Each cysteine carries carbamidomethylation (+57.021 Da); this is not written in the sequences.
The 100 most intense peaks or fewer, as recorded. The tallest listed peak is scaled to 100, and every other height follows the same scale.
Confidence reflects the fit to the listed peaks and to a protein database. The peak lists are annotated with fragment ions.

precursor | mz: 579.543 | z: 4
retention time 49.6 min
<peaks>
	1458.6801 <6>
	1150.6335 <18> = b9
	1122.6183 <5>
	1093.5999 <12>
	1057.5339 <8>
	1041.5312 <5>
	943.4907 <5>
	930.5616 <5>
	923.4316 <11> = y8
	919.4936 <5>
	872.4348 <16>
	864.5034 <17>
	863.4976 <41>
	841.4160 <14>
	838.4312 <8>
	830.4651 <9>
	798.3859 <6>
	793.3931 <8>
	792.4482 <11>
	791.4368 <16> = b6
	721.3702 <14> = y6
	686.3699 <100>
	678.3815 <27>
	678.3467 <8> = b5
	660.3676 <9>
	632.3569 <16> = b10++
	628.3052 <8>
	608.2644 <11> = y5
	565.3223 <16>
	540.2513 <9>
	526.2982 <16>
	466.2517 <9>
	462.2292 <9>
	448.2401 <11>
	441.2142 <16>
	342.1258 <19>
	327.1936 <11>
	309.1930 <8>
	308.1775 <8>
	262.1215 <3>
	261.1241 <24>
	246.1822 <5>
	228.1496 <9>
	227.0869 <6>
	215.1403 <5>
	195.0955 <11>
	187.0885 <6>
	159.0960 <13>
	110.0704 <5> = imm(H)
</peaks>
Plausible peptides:
  RWPHTIPYVLEDSLEM[Oxidation]NAK, probability 90%
Modifications: oxidation on M16 | Chemical formula: C104H159N27O31S | Calculated mass: 2314.1416 Da | Protein match: Meprin A subunit beta (Mep1b, Q61847) | Protein positions: 71-89

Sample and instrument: The sample was sourced from Mus musculus. Liver and kidney membrane fractions (crude and plasma membrane), digested and analysed on a TripleTOF 5600 in information-dependent acquisition mode. Sample details: material: kidney. Proteins were proteolysed with trypsin. The experiment used TripleTOF 5600 as its mass spectrometer.